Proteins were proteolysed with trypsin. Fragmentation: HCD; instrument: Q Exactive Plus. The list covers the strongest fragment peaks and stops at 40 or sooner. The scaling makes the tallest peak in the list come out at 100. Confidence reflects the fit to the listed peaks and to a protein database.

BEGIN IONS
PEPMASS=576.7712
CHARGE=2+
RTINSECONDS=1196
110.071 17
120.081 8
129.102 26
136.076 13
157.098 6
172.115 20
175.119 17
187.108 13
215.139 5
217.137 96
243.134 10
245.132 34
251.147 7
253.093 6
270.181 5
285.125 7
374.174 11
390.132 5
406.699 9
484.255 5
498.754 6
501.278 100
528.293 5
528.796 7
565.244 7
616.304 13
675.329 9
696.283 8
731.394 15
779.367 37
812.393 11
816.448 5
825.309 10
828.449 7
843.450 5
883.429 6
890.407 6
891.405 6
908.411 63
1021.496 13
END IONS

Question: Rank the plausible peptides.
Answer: MLEYDPTQR
Match probability: 0.99

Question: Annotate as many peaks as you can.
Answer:
501.28  y4
217.14  a2
908.41  y7
779.37  y6
245.13  b2
175.12  y1
616.30  y5
136.08  Imm-Y
1021.50  y8
374.17  b3
243.13  int(LE)
891.41  y7-H2O+i
890.41  y7-H2O
215.14  int(LE-CO)
484.26  y4-NH3

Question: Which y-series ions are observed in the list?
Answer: y1, y4, y5, y6, y7 and y8.